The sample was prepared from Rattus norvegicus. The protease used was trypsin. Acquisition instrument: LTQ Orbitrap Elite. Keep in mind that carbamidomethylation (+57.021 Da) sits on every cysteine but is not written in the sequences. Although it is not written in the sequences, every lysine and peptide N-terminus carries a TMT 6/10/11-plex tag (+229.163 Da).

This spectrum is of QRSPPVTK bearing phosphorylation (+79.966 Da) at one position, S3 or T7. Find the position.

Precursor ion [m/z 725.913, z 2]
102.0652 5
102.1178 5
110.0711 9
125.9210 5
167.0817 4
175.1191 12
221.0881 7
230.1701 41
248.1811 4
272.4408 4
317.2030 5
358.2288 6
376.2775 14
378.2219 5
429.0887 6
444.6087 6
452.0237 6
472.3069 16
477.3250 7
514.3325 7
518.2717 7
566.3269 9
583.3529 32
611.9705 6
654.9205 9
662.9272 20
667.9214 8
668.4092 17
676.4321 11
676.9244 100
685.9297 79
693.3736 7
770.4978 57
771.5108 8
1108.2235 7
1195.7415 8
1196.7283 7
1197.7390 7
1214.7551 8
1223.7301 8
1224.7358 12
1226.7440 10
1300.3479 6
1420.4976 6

Supporting ion data: y2 at 477.3250 and y5 at 770.4978. Fit: S3, not T7. The site is S3, and the peptide is written QRS[Phospho]PPVTK.

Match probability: 99%
Assignments:
676.9244	precursor-H3PO4++
770.4978	y5
230.1701	cleaved tag
583.3529	b3-H3PO4
376.2775	y1
514.3325	b2
477.3250	y2
358.2288	b1